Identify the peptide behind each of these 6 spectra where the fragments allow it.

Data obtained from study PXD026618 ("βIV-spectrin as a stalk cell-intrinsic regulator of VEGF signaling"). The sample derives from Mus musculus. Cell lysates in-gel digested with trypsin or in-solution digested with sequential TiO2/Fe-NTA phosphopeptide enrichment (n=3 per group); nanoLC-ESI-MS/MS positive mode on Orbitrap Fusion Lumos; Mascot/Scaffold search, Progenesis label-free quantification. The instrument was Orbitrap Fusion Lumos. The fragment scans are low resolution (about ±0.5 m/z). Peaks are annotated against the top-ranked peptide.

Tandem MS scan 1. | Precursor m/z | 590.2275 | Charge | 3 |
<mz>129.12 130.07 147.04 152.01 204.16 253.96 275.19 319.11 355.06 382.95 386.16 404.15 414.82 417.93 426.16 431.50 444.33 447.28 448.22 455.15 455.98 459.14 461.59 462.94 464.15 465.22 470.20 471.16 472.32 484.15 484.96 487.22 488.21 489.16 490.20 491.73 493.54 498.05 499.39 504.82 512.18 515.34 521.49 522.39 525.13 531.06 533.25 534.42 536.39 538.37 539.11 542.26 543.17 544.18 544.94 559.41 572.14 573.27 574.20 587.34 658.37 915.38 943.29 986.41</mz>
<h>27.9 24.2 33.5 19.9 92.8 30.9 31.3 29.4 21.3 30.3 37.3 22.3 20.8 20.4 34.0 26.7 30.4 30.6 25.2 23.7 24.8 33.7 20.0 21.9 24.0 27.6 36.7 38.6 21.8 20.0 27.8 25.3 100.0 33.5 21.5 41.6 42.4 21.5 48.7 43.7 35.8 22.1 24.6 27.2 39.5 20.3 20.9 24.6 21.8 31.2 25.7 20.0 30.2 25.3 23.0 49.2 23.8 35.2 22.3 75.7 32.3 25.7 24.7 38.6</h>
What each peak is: 147.04 (y1 +K), 204.16 (y2 +G), 275.19 (y3 +A), 404.15 (y4 +E), 533.25 (y5 +E), 488.21 (b4), 587.34 (b5 +V), 658.37 (b6 +A), 129.12 (a1 or y1-H2O), 471.16 (b8(2+) or b4-NH3), 489.16 (b4 iso1)
First choice: RETTVAS(ph)DS(ph)EEEAGK, 0.99
Share of listed intensity explained: 25%
Bonds covered: 8 of 14
Species: Mus musculus
Neutral mass: 1767.661 Da
Residues whose order the peaks leave open: R1-T4, S7-E10

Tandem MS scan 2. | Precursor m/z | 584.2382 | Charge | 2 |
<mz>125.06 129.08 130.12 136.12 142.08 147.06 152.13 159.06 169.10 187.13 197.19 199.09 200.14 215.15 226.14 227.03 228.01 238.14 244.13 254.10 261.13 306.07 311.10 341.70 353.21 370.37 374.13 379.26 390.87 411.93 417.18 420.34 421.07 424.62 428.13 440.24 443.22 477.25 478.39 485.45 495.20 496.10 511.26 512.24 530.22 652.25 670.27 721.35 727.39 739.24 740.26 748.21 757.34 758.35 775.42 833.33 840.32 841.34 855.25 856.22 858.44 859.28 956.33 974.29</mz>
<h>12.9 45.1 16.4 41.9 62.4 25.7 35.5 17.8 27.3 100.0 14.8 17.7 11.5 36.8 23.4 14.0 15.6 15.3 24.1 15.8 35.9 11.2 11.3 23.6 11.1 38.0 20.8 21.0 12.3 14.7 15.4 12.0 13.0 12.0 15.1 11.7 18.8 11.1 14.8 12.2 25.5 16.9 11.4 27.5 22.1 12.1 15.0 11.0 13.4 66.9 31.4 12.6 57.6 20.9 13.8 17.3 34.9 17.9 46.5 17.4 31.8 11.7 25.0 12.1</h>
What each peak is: 147.06 (y1 +K), 261.13 (y2 +N), 374.13 (y3 +L), 477.25 (y8(2+)), 215.15 (b2 +LT), 129.08 (y1-H2O), 443.22 (y4-H3PO4), 530.22 (y5-H3PO4), 855.25 (y8-H3PO4), 956.33 (y9-H3PO4), 197.19 (b2-H2O), 254.10 (b3-H2O), 421.07 (b4-H2O), 187.13 (a2), 244.13 (a3 or y2-NH3), 856.22 (y8-H3PO4 iso1)
First choice: LTGS(ph)TSS(ph)LNK, 0.55 / LTGS(ph)TS(ph)SLNK, 0.20 / LTGST(ph)SS(ph)LNK, 0.05 / anything else, 0.20
Species: Mus musculus
Neutral mass: 1166.462 Da

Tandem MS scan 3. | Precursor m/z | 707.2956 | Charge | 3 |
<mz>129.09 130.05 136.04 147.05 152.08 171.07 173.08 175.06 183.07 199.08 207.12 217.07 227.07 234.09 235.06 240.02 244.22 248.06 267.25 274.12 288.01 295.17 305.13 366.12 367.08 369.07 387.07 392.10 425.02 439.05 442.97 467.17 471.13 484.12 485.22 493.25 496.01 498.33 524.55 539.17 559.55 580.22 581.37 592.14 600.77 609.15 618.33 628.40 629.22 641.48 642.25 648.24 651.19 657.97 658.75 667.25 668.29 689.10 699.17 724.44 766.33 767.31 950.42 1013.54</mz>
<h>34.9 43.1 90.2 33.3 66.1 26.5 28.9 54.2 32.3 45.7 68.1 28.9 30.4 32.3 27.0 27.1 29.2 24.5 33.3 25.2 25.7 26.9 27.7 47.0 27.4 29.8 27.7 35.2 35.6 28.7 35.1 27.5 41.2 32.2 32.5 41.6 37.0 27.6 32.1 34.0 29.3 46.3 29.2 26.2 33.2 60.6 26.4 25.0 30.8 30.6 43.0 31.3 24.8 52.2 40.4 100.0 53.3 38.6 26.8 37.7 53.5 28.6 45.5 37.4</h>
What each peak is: 147.05 (y1 +K), 234.09 (y2 +S), 305.13 (y3 +A), 392.10 (y4 +S), 493.25 (y5 +T), 580.22 (y6 +S), 667.25 (y7 +S), 766.33 (y8 +V), 629.22 (y13(2+)), 950.42 (b8), 129.09 (y1-H2O), 288.01 (y3-NH3), 207.12 (a2), 651.19 (a5), 217.07 (b2-H2O or y2-NH3), 136.04 (imm. Y), 668.29 (y7 iso1), 767.31 (y8 iso1)
First choice: SFNYS(ph)PSSSTSEVSSTSASK, 0.80 / anything else, 0.20
Neutral mass: 2118.865 Da

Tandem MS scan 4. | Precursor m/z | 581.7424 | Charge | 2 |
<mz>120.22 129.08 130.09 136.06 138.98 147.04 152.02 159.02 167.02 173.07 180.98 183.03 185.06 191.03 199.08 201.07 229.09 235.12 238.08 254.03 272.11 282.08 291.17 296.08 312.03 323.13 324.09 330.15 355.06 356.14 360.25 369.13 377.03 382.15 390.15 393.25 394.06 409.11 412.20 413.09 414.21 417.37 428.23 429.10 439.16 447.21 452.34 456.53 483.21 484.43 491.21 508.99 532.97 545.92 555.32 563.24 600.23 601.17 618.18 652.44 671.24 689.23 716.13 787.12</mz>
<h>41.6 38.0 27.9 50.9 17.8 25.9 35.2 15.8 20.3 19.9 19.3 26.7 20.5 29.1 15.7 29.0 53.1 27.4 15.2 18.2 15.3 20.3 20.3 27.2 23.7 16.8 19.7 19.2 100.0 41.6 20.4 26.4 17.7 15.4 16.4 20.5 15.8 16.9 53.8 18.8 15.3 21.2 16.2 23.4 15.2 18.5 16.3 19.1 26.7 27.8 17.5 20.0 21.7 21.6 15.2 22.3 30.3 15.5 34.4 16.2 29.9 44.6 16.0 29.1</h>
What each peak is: 147.04 (y1 +K), 291.17 (y3 +GS), 716.13 (y7), 787.12 (y8 +A), 229.09 (b2 +LD), 129.08 (y1-H2O), 360.25 (y4-H3PO4), 689.23 (y8-H3PO4), 429.10 (b4-H2O), 600.23 (b6-H2O), 201.07 (a2), 447.21 (b4 or y5-H3PO4), 618.18 (b6 or y7-H3PO4), 532.97 (precursor-H3PO4(2+)), 120.22 (imm. F)
First choice: LDFAGNSS(ph)GSK, 0.65 / LDFAGNS(ph)SGSK, 0.20 / LDFAGNSSGS(ph)K, 0.10
Species: Mus musculus
Neutral mass: 1161.470 Da

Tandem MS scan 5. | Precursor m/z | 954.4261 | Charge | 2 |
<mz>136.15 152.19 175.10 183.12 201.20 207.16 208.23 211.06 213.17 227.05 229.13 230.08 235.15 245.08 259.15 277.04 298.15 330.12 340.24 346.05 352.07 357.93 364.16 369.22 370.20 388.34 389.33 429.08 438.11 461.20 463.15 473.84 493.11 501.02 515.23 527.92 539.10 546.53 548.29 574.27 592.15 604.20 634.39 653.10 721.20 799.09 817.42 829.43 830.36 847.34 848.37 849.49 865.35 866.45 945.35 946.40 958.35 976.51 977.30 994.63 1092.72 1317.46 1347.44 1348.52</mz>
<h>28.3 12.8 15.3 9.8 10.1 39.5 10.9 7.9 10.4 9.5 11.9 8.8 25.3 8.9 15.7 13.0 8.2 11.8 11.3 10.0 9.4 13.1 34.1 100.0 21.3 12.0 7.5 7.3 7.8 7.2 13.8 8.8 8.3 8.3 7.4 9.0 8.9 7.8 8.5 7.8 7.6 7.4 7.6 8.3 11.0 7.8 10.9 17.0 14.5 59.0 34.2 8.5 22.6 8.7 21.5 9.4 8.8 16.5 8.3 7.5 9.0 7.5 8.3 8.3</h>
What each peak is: 175.10 (y1 +R), 369.22 (y3 +PP), 848.37 (y7), 235.15 (b2 +SF), 364.16 (b3 +E), 463.15 (b4 +V), 592.15 (b5 +E), 721.20 (b6 +E), 847.34 (y8-H3PO4), 976.51 (y9-H3PO4), 346.05 (b3-H2O), 574.27 (b5-H2O), 207.16 (a2), 370.20 (y3 iso1), 849.49 (y7 iso1)
First choice: SFEVEEIEPPNST(ph)PPR, 0.70 / SFEVEEIEPPNS(ph)TPPR, 0.30
Species: Mus musculus
Neutral mass: 1906.838 Da

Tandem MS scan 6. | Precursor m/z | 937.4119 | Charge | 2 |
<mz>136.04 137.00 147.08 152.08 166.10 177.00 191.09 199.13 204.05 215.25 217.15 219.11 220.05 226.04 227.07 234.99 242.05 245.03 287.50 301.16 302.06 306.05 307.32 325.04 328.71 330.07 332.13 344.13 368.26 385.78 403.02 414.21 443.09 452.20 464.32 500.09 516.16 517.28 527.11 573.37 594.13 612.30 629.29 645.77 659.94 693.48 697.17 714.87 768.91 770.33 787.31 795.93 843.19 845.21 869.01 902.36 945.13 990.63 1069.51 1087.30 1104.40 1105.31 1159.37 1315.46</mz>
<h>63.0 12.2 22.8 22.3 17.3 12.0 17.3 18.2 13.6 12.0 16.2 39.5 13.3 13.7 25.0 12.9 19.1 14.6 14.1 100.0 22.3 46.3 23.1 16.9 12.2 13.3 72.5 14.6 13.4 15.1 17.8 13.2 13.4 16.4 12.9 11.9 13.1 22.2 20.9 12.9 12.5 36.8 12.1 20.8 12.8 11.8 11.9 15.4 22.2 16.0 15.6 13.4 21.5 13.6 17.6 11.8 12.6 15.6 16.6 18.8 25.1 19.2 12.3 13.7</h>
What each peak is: 147.08 (y1 +K), 204.05 (y2 +G), 301.16 (y3 +P), 517.28 (y5 +SE), 1087.30 (y11), 219.11 (b2 +FA), 332.13 (b3 +L), 573.37 (b5 +LQ), 787.31 (b7 +VD), 902.36 (y10-H3PO4), 1104.40 (y12-H3PO4), 770.33 (b7-NH3), 191.09 (a2), 1105.31 (y12-H3PO4 iso1)
First choice: FALLQVDSGSGS(ph)DSEPGK, 0.45 / FALLQVDSGS(ph)GSDSEPGK, 0.40 / FALLQVDS(ph)GSGSDSEPGK, 0.05
Species: Mus musculus
Neutral mass: 1872.809 Da